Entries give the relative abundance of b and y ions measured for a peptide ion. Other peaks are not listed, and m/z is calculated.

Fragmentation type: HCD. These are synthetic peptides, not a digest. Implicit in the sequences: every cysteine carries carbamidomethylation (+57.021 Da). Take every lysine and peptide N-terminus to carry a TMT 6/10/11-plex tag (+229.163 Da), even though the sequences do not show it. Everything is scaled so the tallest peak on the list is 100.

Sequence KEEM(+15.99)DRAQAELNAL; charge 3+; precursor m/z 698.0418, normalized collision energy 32
132.102: 60 "y1"; 203.139: 77 "y2"; 294.218: 7 "b1^2"; 317.182: 13 "y3"; 358.739: 17 "b2^2"; 423.260: 17 "b3^2";
554.291: 17 "b5^2"; 587.428: 3 "b1"; 630.346: 30 "y6"; 632.342: 10 "b6^2"; 731.890: 10 "b8^2"; 767.408: 10 "b9^2";
831.930: 100 "b10^2"; 888.472: 53 "b11^2"; 945.493: 97 "b12^2"; 981.012: 20 "b13^2"; 985.543: 10 "y9"

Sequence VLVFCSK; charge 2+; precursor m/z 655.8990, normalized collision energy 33
329.239: 100 "b1"; 376.276: 22 "y1"; 442.323: 81 "b2"; 463.308: 26 "y2"; 541.391: 72 "b3"; 688.460: 23 "b4";
770.407: 80 "y4"; 848.490: 9 "b5"; 869.475: 39 "y5"; 935.522: 5 "b6"; 982.559: 53 "y6"

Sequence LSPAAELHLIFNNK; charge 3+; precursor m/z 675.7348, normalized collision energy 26
343.254: 2 "b1"; 376.276: 7 "y1"; 430.286: 2 "b2"; 489.303: 3 "y6^2"; 490.319: 11 "y2"; 524.803: 84 "b8^2";
557.832: 14 "y7^2"; 581.345: 100 "b9^2"; 604.362: 25 "y3"; 614.374: 15 "y8^2"; 637.887: 68 "b10^2"; 669.413: 3 "b5";
711.421: 23 "b11^2"; 751.430: 64 "y4"; 768.443: 10 "b12^2"; 798.456: 23 "b6"; 825.464: 6 "b13^2"; 841.975: 3 "y13^2";
864.514: 50 "y5"; 911.540: 27 "b7"; 977.598: 21 "y6"; 1048.599: 2 "b8"; 1114.657: 3 "y7"

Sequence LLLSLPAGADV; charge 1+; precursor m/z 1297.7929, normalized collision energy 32
233.113: 1 "y2"; 343.254: 23 "b1"; 456.338: 39 "b2"; 529.262: 22 "y6"; 569.422: 46 "b3"; 642.346: 4 "y7";
656.454: 100 "b4"; 769.539: 58 "b5"; 866.591: 3 "b6"; 937.628: 7 "b7"; 994.650: 5 "b8"; 1065.687: 4 "b9";
1180.714: 6 "b10"

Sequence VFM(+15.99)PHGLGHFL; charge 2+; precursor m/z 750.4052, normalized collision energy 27
279.170: 3 "y2"; 329.239: 12 "b1"; 416.229: 15 "y3"; 457.741: 7 "b6^2"; 473.251: 16 "y4"; 476.307: 5 "b2";
514.283: 8 "b7^2"; 542.794: 13 "b8^2"; 586.335: 4 "y5"; 611.324: 100 "b9^2"; 623.342: 14 "b3"; 643.356: 19 "y6";
684.858: 80 "b10^2"; 857.454: 17 "b5"; 877.468: 8 "y8"; 914.476: 6 "b6"; 1027.560: 12 "b7"; 1084.581: 8 "b8";
1171.572: 4 "y10"

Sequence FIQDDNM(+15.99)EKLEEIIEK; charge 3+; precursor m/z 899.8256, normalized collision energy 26
376.276: 100 "y1"; 733.408: 50 "b4"; 848.435: 100 "b5"; 868.499: 50 "y10^2"; 919.474: 50 "b11^2"; 925.521: 100 "y11^2";
983.034: 100 "y12^2"; 983.995: 50 "b12^2"; 1040.548: 100 "y13^2"; 1161.601: 50 "b15^2"

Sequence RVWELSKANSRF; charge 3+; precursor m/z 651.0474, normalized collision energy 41
166.086: 37 "y1"; 193.639: 18 "b1^2"; 322.187: 9 "y2"; 336.213: 5 "b3^2"; 386.271: 100 "b1"; 400.734: 35 "b4^2";
409.219: 15 "y3"; 476.282: 4 "y6^2"; 485.340: 14 "b2"; 500.793: 9 "b6^2"; 519.798: 9 "y7^2"; 523.262: 12 "y4";
576.340: 20 "y8^2"; 594.299: 17 "y5"; 671.419: 21 "b3"; 679.421: 17 "b7^2"; 733.901: 14 "y10^2"; 771.961: 15 "b9^2";
783.435: 80 "y11^2"; 800.462: 37 "b4"; 815.477: 79 "b10^2"; 913.546: 9 "b5"; 1000.578: 15 "b6"; 1280.716: 7 "y9"

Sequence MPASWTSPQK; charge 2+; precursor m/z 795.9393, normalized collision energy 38
361.211: 97 "b1"; 376.276: 46 "y1"; 458.263: 7 "b2"; 504.334: 8 "y2"; 529.301: 12 "b3"; 601.387: 100 "y3";
615.838: 3 "y9^2"; 616.333: 20 "b4"; 688.419: 37 "y4"; 789.467: 24 "y5"; 802.412: 8 "b5"; 903.460: 9 "b6";
975.546: 7 "y6"; 990.492: 10 "b7"; 1062.578: 7 "y7"; 1133.615: 3 "y8"; 1215.603: 1 "b9"; 1230.668: 22 "y9"